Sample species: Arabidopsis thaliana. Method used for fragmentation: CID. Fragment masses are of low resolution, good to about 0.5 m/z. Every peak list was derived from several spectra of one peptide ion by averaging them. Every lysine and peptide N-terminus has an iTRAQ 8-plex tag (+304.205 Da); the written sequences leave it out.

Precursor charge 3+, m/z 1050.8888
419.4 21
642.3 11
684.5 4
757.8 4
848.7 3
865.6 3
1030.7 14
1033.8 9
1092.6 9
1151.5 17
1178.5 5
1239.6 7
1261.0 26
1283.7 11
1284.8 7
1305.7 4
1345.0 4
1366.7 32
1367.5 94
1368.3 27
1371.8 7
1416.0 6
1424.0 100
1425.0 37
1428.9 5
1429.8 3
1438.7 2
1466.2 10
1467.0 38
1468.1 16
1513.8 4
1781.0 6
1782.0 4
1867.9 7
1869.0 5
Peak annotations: 419.4: y(3) +IMR, 1283.7: y(8), 642.3: y(8)^2, 1513.8: y(10) +TE, 757.8: y(10)^2, 1781.0: y(13) +GPL, 1151.5: y(17)^2, 1367.5: y(20)^2 +FFH, 1092.6: b(6), 1239.6: b(7) +F, 1867.9: b(13), 1261.0: b(16)^2 +GKY, 1366.7: b(18)^2 +PD, 684.5: a(3), 1782.0: y(13) M+1, 1869.0: b(13) M+1
Sequences that fit:
1) IFFHGWFMGPLTEGKYPDIMR [0.90]
PTMs: only the fixed ones
Chemical formula: C136[13C]14H220N34[15N]2O34S2
Monoisotopic mass: 3149.6444 Da
Bonds covered: 9 of 20
Protein match: Myrosinase 1 (TGG1, P37702)
Order not shown by the fragments: F2-H4, G5-W6, G9-L11, T12-E13, G14-Y16, P17-D18, I19-R21